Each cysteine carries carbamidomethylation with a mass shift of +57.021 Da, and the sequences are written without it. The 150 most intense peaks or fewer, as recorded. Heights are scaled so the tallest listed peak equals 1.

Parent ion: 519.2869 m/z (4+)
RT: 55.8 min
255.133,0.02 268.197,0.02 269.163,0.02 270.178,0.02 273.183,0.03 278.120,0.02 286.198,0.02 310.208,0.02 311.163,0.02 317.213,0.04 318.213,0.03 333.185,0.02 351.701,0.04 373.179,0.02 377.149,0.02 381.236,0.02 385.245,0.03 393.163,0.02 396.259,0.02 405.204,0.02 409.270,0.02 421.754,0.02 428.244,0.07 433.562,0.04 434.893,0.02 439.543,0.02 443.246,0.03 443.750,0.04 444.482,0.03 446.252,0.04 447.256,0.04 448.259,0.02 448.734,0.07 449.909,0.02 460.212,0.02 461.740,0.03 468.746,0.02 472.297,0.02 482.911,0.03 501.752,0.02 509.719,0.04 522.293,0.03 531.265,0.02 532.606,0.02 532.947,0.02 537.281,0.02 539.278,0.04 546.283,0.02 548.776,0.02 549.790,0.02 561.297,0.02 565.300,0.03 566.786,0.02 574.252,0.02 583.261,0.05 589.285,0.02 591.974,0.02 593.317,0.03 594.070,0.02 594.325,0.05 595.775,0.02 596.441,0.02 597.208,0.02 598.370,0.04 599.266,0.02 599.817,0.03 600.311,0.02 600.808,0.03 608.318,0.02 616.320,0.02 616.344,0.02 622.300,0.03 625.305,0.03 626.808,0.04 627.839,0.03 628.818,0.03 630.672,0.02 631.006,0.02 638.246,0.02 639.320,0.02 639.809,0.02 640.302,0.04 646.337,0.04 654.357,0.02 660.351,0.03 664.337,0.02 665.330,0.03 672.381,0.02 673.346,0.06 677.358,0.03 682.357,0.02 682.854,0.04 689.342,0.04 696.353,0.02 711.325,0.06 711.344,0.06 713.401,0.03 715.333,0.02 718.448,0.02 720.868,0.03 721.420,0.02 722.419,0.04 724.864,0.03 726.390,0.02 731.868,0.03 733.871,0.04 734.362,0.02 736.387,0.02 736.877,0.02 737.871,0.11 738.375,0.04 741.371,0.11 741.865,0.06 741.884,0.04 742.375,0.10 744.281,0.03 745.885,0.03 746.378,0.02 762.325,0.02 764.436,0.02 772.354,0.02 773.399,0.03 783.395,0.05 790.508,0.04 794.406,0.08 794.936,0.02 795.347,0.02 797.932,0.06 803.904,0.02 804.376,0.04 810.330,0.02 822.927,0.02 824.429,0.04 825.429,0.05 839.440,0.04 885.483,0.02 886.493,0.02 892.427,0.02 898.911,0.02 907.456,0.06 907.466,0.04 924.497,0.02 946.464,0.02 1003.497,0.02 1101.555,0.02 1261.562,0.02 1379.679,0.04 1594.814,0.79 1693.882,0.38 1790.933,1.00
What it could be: {"LAVPVINDRPDYKFELGK": 0.98}
Molecular formula: C96H152N24O27
Explained intensity: 39%
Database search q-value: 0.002
Ions assigned: 317.213 y3 | 428.244 y4-H2O | 539.278 int PVIND | 565.300 y14(3+) | 630.672 y16(3+) | 631.006 y16(3+)+i | 654.357 y17(3+) | 677.358 b12(2+) | 721.420 y6 | 741.371 y12(2+) | 1594.814 y13 | 1693.882 y14 | 1790.933 y15

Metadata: Proteins were proteolysed with trypsin.